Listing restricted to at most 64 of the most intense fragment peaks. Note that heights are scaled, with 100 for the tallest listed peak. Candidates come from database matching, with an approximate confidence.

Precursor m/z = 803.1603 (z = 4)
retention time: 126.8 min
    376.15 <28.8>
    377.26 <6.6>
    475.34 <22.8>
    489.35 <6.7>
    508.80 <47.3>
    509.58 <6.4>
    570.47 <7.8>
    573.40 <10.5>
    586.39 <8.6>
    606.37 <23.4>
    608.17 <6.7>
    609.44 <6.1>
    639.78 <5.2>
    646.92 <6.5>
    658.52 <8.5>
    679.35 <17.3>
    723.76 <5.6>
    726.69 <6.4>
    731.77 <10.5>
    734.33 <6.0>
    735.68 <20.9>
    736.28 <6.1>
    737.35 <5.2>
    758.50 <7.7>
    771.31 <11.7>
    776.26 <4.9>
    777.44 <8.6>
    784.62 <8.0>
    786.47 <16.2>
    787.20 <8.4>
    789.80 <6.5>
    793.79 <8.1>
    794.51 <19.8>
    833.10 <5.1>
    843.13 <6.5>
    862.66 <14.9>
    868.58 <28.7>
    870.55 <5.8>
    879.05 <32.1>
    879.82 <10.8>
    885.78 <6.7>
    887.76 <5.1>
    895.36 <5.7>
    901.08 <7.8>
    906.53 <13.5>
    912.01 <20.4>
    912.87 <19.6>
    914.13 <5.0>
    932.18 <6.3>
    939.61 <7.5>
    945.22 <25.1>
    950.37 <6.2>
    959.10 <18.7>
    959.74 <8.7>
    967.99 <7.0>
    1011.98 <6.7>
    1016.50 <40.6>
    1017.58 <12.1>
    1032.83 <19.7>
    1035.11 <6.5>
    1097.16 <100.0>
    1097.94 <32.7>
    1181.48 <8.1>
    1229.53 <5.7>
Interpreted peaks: 376.15 is y1 +K[TMT6plex]; 475.34 is y2 +V; 606.37 is y3 +M; 734.33 is y4 +Q; 1016.50 is y7 +PAN; 508.80 is y7^2; 646.92 is y9^2 +FE; 679.35 is b10^2; 786.47 is b12^2 +IT; 879.05 is b14^2 +NA; 959.10 is b15^2 +C[Carbamidomethyl]; 1032.83 is b16^2 +F; 1097.16 is b17^2 +E; 1181.48 is b19^2 +PA; 777.44 is b12-18^2; 573.40 is y8^2 or a3; 377.26 is y1+i; 1017.58 is y7+i
Peptide: [TMT6plex]-AYHEQLSVAEITNAC[Carbamidomethyl]FEPANQMVK[TMT6plex] via the M+1 peak
Posterior probability: 90%
Not ruled out: none close
PTMs: a TMT 6/10/11-plex tag on the N-terminus, carbamidomethylation on C15 and a TMT 6/10/11-plex tag on K24; Formula: C135[13C]8H224N34[15N]2O43S2; Intensity explained: 48%

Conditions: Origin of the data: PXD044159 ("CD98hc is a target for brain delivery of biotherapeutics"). The sample under study is from Homo sapiens. enzyme=trypsin. Which instrument and fragmentation? Orbitrap Fusion and CID. The fragment scans are low resolution (about ±0.5 m/z).